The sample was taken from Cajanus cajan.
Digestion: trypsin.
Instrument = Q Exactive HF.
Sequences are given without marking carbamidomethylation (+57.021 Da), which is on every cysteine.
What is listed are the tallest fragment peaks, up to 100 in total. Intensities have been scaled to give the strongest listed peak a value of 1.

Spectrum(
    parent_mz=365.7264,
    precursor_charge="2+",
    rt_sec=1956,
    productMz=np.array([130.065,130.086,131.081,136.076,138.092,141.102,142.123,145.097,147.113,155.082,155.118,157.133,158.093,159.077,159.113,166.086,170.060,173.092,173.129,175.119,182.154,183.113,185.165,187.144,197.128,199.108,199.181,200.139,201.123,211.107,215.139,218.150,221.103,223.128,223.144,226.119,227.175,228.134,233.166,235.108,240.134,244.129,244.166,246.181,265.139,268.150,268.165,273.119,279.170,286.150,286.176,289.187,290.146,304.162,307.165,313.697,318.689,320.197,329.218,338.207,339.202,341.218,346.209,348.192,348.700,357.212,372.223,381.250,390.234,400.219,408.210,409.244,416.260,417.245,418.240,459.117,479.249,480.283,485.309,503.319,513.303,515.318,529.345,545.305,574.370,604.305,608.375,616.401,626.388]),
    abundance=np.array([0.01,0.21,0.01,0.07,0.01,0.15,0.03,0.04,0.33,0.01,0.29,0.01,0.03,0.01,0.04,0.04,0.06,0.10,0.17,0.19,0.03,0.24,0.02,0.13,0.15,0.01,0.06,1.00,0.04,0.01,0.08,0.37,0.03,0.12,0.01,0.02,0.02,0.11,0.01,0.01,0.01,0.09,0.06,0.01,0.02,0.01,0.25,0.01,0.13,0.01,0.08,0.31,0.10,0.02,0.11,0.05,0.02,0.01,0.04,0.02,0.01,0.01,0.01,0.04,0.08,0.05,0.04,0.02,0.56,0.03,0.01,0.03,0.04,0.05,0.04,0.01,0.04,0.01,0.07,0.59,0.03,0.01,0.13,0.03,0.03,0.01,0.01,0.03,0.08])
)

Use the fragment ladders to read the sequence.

The precursor ion at m/z 365.7264 carries charge 2+, so its neutral mass is 729.438 Da.

In the y series, reading runs from the C-terminus and begins at water plus a proton (19.018):
y1 147.113: +128.095 = K
y2 218.150: +71.037 = A
y3 289.187: +71.037 = A
y4 390.234: +101.047 = T
y5 503.319: +113.085 = L/I
y6 616.401: +113.082 = L/I
Gap between the last y ion and the whole peptide (MH+): 114.04 = N

b ladder from the N-terminus, baseline proton = 1.007:
b2 228.134: +227.127 = a gap that could be A + R, or L/I + N, or Q + V
b3 341.218: +113.084 = L/I
b5 513.303: +172.085 = a gap that could be A + T
From the last b ion up to MH+ less water: 199.13 = a gap that could be A + K

Spectrum assigned to NIITAAK (calc. 729.438 Da). The ladders do not distinguish L from I.

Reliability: 0.99
Peak identities:
200.14 → a2
503.32 → y5
390.23 → y4
218.15 → y2
147.11 → y1
289.19 → y3
268.17 → internal ITA-H2O
130.09 → y1-NH3
197.13 → internal IT-H2O
187.14 → internal IT-CO
228.13 → b2
173.09 → internal TA
244.13 → internal TAA
215.14 → internal IT
286.18 → internal ITA
485.31 → y5-H2O
199.18 → internal II-CO
357.21 → precursor-NH3++
201.12 → y2-NH3
145.10 → internal TA-CO
372.22 → y4-H2O
513.30 → b5
616.40 → y6
227.18 → internal II
226.12 → internal TAA-H2O
211.11 → b2-NH3
155.08 → internal TA-H2O
341.22 → b3